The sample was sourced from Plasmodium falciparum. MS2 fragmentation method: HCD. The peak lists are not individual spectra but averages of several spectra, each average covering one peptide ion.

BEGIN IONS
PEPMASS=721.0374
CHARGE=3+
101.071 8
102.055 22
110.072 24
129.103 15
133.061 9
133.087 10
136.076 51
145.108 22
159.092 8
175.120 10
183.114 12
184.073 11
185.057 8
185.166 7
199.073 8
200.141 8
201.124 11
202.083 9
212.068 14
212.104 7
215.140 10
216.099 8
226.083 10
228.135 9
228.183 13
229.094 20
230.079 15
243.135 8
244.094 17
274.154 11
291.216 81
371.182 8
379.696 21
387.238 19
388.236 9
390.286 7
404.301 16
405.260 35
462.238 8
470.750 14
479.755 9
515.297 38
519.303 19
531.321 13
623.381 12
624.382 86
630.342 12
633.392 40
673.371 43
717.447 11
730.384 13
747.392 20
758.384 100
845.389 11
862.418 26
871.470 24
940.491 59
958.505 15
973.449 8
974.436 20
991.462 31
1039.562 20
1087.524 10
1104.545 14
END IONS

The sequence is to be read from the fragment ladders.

In neutral form, the 3+ precursor at m/z 721.0374 has a mass of 2160.090 Da.

Reading from the C-terminal end, the y series starts at water plus a proton (19.018):
y1 291.216: +272.198 = K(+144.10)
y2 405.260: +114.044 = N
y3 519.303: +114.043 = N
y5 747.392: +228.089 = maybe M + P, or N + N; order not shown
y6 862.418: +115.026 = D
y7 991.462: +129.044 = E
y8 1104.545: +113.083 = L/I
Gap between the last y ion and the whole peptide (MH+): 1056.55 = residues left unassigned

b series, N-terminal residue first, counted from a proton (1.007):
b1 274.154: +273.147 = E with the terminal +144.10
b2 387.238: +113.084 = L/I
b3 515.297: +128.059 = Q
b5 758.384: +243.087 = maybe D + Q, or E + N, or G + W; order not shown
b6 871.470: +113.086 = L/I
b7 958.505: +87.035 = S

b 958.505 plus y 1104.545 differs from the neutral mass plus two protons by 99.05 = V

What the steps support is [iTRAQ4plex]-ELQ<gap 243.087>LSVLED<gap 228.089>NNK[iTRAQ4plex]; they leave the rest open. L = Leu or Ile.

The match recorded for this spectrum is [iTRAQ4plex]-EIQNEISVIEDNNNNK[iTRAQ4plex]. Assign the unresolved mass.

243.087: NE, 243.086 by calculation
228.089: NN, 228.086 by calculation
Calculated mass 2160.090 Da; observed 2160.090 Da.

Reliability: firm
Matched peaks: {"101.071": "imm. Q", "102.055": "imm. E", "145.108": "cleaved tag", "183.114": "internal IS-H2O", "201.124": "internal IS", "202.083": "internal DN-CO", "215.140": "internal EI-CO", "216.099": "internal NE-CO", "226.083": "internal NE-H2O", "229.094": "internal NN", "230.079": "internal DN", "243.135": "internal EI", "244.094": "internal NE", "274.154": "b1", "291.216": "y1", "387.238": "b2", "388.236": "y2-NH3", "405.260": "y2", "515.297": "b3", "519.303": "y3", "730.384": "a5", "747.392": "y5", "758.384": "b5", "845.389": "y6-NH3", "862.418": "y6", "871.470": "b6", "940.491": "b7-H2O", "958.505": "b7", "973.449": "y7-H2O", "974.436": "y7-NH3", "991.462": "y7", "1039.562": "b8-H2O", "1087.524": "y8-NH3", "1104.545": "y8"}